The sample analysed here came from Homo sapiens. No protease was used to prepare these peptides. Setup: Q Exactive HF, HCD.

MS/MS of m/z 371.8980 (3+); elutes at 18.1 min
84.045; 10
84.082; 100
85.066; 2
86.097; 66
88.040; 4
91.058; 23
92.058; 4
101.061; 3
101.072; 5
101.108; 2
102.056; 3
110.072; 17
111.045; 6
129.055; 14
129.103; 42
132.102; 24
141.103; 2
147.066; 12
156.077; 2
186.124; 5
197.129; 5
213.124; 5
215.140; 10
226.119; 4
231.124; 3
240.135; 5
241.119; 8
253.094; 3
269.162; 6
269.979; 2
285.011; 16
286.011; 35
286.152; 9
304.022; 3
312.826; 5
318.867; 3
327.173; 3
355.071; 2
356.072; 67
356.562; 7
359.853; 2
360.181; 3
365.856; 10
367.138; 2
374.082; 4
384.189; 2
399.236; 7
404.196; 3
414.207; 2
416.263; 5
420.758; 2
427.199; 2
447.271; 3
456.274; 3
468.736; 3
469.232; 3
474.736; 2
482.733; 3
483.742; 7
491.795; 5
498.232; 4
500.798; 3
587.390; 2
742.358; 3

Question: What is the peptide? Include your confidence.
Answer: REIQGKKAAL
Probability: 99%

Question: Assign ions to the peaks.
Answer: 84.082 [imm. K-NH3]; 86.097 [imm. L/I]; 132.102 [y1]; 84.045 [imm. E-H2O]; 286.152 [b2]; 399.236 [b3]; 491.795 [b9++]; 101.072 [imm. Q]; 456.274 [b8++]; 102.056 [imm. E]; 447.271 [b8-H2O++]; 587.390 [y6]; 101.108 [imm. K]; 420.758 [b7++]

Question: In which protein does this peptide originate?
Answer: Splicing factor 3B subunit 1 (SF3B1, O75533), residues 16 to 25.

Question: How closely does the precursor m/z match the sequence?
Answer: The computed m/z is 371.8961; the error is therefore +5.0 ppm.

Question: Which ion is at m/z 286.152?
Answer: The ion at m/z 286.152 is b2, corresponding to the first 2 residues (RE), charge 1+.